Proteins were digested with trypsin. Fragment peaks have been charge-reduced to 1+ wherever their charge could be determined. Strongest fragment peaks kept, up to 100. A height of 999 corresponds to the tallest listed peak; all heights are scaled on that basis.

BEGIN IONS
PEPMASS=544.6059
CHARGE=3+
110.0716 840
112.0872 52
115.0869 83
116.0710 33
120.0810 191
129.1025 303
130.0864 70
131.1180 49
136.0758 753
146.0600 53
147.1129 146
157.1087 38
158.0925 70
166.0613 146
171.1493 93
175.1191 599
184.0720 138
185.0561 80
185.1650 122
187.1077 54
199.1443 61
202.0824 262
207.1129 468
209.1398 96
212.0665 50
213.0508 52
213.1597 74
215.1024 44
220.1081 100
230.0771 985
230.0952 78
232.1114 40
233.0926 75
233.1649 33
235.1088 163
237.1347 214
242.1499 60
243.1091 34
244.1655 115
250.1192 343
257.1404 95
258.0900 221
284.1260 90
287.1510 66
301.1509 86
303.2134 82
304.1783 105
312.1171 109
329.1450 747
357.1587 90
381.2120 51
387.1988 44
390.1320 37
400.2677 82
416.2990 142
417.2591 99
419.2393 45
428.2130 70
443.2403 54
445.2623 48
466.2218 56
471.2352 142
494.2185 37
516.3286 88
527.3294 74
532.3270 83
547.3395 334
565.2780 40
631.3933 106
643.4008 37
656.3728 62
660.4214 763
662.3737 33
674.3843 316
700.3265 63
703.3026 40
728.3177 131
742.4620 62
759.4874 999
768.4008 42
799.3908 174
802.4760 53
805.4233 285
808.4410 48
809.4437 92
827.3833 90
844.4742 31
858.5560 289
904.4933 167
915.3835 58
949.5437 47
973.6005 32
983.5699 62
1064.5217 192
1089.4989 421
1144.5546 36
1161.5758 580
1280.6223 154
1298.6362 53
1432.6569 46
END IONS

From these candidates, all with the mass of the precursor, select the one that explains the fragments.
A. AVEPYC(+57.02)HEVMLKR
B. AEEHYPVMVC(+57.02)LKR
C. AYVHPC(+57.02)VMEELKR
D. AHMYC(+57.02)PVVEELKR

AYVHPC(+57.02)VMEELKR, candidate C.

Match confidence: 0.99
Fragment assignments: [(110.0716, "immonium H"), (112.0872, "immonium R-NH3"), (136.0758, "immonium Y"), (157.1087, "y1-H2O"), (158.0925, "y1-NH3"), (175.1191, "y1"), (207.1129, "a2"), (235.1088, "b2"), (303.2134, "y2"), (357.1587, "internal-PC(+57.02)V"), (390.1320, "internal-MEE"), (416.2990, "y3"), (443.2403, "a4"), (471.2352, "b4"), (494.2185, "internal-VHPC(+57.02)"), (527.3294, "y4-H2O"), (656.3728, "y5-H2O"), (674.3843, "y5"), (700.3265, "a6"), (728.3177, "b6"), (799.3908, "a7"), (805.4233, "y6"), (827.3833, "b7"), (904.4933, "y7"), (1064.5217, "y8"), (1144.5546, "y9-NH3"), (1161.5758, "y9"), (1280.6223, "y10-H2O"), (1298.6362, "y10")]